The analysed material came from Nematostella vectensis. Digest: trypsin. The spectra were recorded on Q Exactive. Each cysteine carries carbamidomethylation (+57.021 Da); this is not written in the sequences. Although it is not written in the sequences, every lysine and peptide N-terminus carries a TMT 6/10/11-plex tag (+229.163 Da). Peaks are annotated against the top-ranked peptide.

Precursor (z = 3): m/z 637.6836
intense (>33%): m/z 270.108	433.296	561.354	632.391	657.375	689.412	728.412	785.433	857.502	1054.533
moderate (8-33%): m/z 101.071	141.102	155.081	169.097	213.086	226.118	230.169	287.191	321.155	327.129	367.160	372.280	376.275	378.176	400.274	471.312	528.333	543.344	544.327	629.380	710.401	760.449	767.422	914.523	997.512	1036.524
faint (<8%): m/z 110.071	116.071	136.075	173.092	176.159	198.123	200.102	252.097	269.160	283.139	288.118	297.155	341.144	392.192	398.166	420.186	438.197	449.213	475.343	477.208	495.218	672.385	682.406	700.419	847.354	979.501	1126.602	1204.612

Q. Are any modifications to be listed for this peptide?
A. Modifications to report: none.

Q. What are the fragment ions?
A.
- immonium Q, 101.07
- int(PA-28), 141.10
- int(GP), 155.08
- int(PA), 169.10
- int(AQ), 200.10
- int(PD), 213.09
- int(AGP), 226.12
- whole tag, 230.17
- int(GPD), 270.11
- int(GPAG), 283.14
- b1, 287.19
- int(PAGA), 297.16
- int(GPDG), 327.13
- int(AGPD), 341.14
- int(PDGP), 367.16
- a2, 372.28
- y1, 376.28
- b2, 400.27
- y2, 433.30
- int(PDGPA), 438.20
- b3, 471.31
- int(PDGPAG), 495.22
- b4, 528.33
- y3-18, 543.34
- y3-17, 544.33
- y3, 561.35
- a5, 629.38
- y4, 632.39
- b5, 657.38
- y5-17, 672.39
- y5, 689.41
- a6, 700.42
- b6-18, 710.40
- b6, 728.41
- y6, 760.45
- b7-18, 767.42
- b7, 785.43
- y7, 857.50
- y8, 914.52
- b9-18, 979.50
- b9, 997.51
- b10-18, 1036.52
- b10, 1054.53
- y10, 1126.60
- b12-18, 1204.61

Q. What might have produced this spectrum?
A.
* GIAGEAGPDGPAGAQGK, 99%

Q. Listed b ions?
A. b1, b2, b3, b4, b5, b6, b7, b9 and b10.

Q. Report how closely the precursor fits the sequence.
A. Calculated m/z 637.6827 implies an error of +1.4 ppm.

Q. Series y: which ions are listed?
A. y1, y2, y3, y4, y5, y6, y7, y8 and y10.